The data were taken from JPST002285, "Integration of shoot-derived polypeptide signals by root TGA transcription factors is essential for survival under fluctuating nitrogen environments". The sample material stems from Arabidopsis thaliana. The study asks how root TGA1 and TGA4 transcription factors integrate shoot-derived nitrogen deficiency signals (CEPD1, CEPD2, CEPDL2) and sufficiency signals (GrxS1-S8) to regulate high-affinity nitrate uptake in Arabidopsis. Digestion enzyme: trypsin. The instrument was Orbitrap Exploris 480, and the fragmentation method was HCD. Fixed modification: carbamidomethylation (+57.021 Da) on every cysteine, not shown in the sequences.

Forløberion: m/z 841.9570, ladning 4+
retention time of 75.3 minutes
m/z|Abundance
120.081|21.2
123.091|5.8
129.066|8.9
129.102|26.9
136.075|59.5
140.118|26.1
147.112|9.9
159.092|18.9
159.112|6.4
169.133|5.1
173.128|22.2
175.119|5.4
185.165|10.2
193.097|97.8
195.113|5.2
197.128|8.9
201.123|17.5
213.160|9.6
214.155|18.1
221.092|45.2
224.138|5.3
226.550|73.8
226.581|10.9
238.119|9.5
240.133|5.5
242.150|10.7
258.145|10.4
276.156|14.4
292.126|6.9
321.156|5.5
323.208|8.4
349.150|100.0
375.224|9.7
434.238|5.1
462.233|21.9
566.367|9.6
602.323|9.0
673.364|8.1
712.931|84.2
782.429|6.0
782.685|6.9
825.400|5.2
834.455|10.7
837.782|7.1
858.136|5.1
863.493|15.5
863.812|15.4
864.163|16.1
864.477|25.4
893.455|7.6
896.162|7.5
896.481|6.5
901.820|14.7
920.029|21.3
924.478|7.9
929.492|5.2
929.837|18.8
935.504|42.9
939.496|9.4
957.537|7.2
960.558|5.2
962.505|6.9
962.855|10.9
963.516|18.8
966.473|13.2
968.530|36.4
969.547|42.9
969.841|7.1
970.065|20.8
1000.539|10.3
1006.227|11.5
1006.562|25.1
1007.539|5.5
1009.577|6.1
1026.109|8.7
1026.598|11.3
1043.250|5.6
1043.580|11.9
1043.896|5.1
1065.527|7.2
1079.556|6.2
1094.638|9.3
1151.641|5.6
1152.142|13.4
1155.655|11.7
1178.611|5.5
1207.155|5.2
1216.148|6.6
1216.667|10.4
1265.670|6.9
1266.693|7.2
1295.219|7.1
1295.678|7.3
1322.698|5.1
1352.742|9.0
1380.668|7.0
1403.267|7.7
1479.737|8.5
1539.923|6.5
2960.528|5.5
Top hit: GYQIVTNGTENHLVLWDLRPLGLTGNKVEK
Confidence in the match: firm
Other candidates: none in contention
Modifications: none
Calculated monoisotopic mass: 3363.7939 Da
Intensity explained: 59%
Measured neutral mass: 3363.799 Da
Fragment annotation: b3 at 349.150; a2 at 193.097; y13 2+ at 712.931; Y immonium at 136.075; b2 at 221.092; y17 2+ at 969.547; y25 3+ at 935.504; y26 3+ at 968.530; y1-H2O at 129.102; y27 3+ isotope at 1006.562; int. VT-CO at 173.128; b4 at 462.233; y16 2+ at 920.029; W immonium at 159.092; int. QI-CO at 214.155; int. VT at 201.123; y15 2+ at 863.493; y23 3+ at 863.812; y24 3+ at 901.820; y2 at 276.156; y20 2+ isotope at 1152.142; y11 at 1155.655; y27 3+ at 1006.227; int. QI at 242.150; y2-H2O at 258.145; int. IV-CO at 185.165; y1 at 147.112; y3 at 375.224; int. IV at 213.160; y19 2+ at 1094.638; y18 2+ at 1026.109; b23 2+ at 1295.678; y22 2+ at 1266.693; y23 2+ at 1295.219; y20 2+ at 1151.641; a3 at 321.156; y17-H2O 2+ at 960.558; y21-H2O 2+ at 1207.155; a4 at 434.238